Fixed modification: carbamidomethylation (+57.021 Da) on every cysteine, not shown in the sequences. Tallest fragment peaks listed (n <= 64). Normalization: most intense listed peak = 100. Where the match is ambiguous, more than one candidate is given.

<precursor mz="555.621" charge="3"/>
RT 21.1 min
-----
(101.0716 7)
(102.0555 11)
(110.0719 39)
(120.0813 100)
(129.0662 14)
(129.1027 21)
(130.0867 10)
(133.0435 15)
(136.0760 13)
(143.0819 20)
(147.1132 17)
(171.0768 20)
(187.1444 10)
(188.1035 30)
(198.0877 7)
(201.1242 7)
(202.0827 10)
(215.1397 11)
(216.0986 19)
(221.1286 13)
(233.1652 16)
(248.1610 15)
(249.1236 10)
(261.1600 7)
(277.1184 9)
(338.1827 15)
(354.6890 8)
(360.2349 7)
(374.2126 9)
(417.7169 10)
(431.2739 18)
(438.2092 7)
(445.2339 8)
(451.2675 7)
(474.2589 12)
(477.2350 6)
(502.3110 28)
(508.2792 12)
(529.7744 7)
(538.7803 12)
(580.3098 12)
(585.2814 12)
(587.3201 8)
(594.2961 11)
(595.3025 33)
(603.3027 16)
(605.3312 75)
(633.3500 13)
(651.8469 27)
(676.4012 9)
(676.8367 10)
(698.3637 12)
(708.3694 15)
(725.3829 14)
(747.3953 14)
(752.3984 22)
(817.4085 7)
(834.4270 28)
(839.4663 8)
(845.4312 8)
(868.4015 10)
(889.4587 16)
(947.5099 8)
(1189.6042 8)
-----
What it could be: {"NTFLSNVHFPPYTK": "99%"}
Mods: none | Calculated monoisotopic mass: 1663.8358 Da | Share of listed intensity explained: 56% | Cleavages seen: 9 of 13 | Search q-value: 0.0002 | From protein: Secreted ookinete protein, putative (PF3D7_0513700, A0A5K1K8W5) | Residues whose order the peaks leave open: N1-T2, S5-V7, P11-Y12
Explained peaks: 110.07: H immonium | 120.08: F immonium | 129.10: y1-H2O | 130.09: y1-NH3 | 136.08: Y immonium | 147.11: y1 | 188.10: a2 | 198.09: b2-H2O | 201.12: LS internal | 202.08: SN internal | 216.10: b2 | 221.13: TF-CO internal | 233.17: FL-CO internal | 248.16: y2 | 249.12: TF internal | 261.16: FL internal | 438.21: SNVH internal | 445.23: y7++ | 508.28: y4 | 587.32: y5-H2O | 595.30: y10++ | 605.33: y5 | 651.85: y11++ | 725.38: y12++ | 752.40: y6 | 889.46: y7 | 1189.60: y10

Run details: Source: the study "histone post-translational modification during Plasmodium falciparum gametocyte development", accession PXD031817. The sample originates from Plasmodium falciparum 3D7. Recorded for this sample: strain: 3D7; material: gametocytes; extract: acid-extracted histones, in-gel digest. Cleavage enzyme: trypsin. Measurements were performed with Q Exactive Plus as the instrument.